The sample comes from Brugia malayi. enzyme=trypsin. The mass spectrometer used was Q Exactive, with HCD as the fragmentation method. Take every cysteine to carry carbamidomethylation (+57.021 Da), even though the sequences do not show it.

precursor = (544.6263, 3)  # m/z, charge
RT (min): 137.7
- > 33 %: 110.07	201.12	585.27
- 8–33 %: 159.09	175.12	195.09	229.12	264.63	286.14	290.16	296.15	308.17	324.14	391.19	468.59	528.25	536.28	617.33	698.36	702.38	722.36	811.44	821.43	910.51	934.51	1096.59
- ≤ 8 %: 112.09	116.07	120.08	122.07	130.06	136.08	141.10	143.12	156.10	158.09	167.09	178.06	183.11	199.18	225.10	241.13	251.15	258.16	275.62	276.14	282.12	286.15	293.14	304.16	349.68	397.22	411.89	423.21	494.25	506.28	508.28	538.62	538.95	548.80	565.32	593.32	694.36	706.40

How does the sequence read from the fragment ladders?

At charge 3+, a precursor m/z of 544.6263 gives a neutral mass of 1630.857 Da.

Reading the y ions from the C-terminus, with water plus a proton (19.018) as the start:
y1 175.12: +156.10 = R
y2 304.16: +129.04 = E
y3 391.19: +87.03 = S
y4 528.25: +137.06 = H
y5 585.27: +57.02 = G
y6 698.36: +113.09 = L/I
y7 811.44: +113.08 = L/I
y8 910.51: +99.07 = V
y9 1096.59: +186.08 = W
Last y ion to whole peptide (MH+): 535.27 = an unresolved gap

Reading from the N-terminal end, the b series starts at a proton (1.007):
b2 229.12: +228.11 = a gap that fits D + L/I, or E + V, or M + P (order open)
b3 286.14: +57.02 = G
b5 536.28: +250.14 = a gap that fits H + L/I (order open)
b6 722.36: +186.08 = W
b7 821.43: +99.07 = V
b8 934.51: +113.08 = L/I

What the steps support is [228.11]G[250.14]WVLLGHSER; they leave the rest open. L stands for leucine or isoleucine, which have the same mass.

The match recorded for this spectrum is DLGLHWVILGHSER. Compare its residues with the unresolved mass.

- DL: calculated 228.111, observed 228.11
- LH: calculated 250.143, observed 250.14
The whole peptide comes to 1630.858 Da, against 1630.857 measured.

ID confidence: 99%
Peak assignments: y1 +R = 175.12 | y2 +E = 304.16 | y3 +S = 391.19 | y4 +H = 528.25 | y4^2+ = 264.63 | y5 +G = 585.27 | y5^2+ = 293.14 | y6 +L = 698.36 | y6^2+ = 349.68 | y7 +I = 811.44 | y8 +V = 910.51 | y9 +W = 1096.59 | y9^2+ = 548.80 | y10^2+ +H = 617.33 | y12^2+ +GL = 702.38 | y12^3+ = 468.59 | y13^3+ +L = 506.28 | b2 +DL = 229.12 | b3 +G = 286.14 | b5 +LH = 536.28 | b6 +W = 722.36 | b7 +V = 821.43 | b8 +I = 934.51 | y1-NH3 = 158.09 | y7-H2O^2+ = 397.22 | a2 = 201.12 | a5 = 508.28 | a6 = 694.36 | prec-H2O^3+ = 538.62 | prec-NH3^3+ = 538.95 | int GH-CO = 167.09 | int GH = 195.09 | int HS = 225.10 | int LH = 251.15 | int WV-CO = 258.16 | int GHS = 282.12 | int WV = 286.15 | int HW-CO = 296.15 | int GLH = 308.17 | int HW = 324.14 | int HWV = 423.21 | int GLHW = 494.25 | imm. H = 110.07 | imm. R-NH3 = 112.09 | imm. W = 159.09